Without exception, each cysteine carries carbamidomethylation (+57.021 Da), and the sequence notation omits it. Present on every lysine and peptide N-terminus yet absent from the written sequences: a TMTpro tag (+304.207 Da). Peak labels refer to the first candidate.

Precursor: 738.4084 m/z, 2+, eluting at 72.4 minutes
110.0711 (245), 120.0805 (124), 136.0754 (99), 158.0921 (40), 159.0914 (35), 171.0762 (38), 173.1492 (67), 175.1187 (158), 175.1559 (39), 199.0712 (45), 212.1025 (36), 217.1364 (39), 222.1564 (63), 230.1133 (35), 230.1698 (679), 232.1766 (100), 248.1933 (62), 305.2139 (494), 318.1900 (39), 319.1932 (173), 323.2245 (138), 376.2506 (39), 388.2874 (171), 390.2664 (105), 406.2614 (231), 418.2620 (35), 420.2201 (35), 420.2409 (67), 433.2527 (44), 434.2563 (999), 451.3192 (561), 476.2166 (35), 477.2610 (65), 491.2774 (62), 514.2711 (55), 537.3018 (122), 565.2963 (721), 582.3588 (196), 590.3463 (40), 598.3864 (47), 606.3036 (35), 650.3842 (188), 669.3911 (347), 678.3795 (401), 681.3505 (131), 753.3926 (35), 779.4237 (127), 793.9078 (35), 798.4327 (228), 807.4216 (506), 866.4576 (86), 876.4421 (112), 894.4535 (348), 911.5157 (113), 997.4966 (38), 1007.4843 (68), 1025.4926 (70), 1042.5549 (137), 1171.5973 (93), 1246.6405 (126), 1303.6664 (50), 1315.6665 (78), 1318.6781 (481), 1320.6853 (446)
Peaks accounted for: y1 +K 451.3192 | y2 +M 582.3588 | y3 +S 669.3911 | y4 +E 798.4327 | y5 +I 911.5157 | y6 +M 1042.5549 | b1 +E 434.2563 | b2 +M 565.2963 | b3 +I 678.3795 | b4 +E 807.4216 | b5 +S 894.4535 | b6 +M 1025.4926 | b5-H2O 876.4421 | b6-H2O 1007.4843 | a1 406.2614 | a2 537.3018 | a3 650.3842 | a4 779.4237 | a5 866.4576 | a6 997.4966 | cleaved tag 305.2139
Ranking:
1) EMIESMK: near certain, 99%
Elemental formula: C51[13C]14H112N10[15N]4O19S2
Mass error: +0.1 ppm
Explained intensity: 57%
Bonds covered: 6 of 6
Protein: NAD(P) transhydrogenase, mitochondrial (Nnt, Q61941)
Order taken from the database: none

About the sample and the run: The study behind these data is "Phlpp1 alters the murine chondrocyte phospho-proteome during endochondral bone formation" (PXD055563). Taxon: Mus musculus. Experimental condition: material: chondrocytes; extract: total protein (unenriched); fraction: 03. Proteins were proteolysed with trypsin. MS instrument: Orbitrap Fusion Lumos.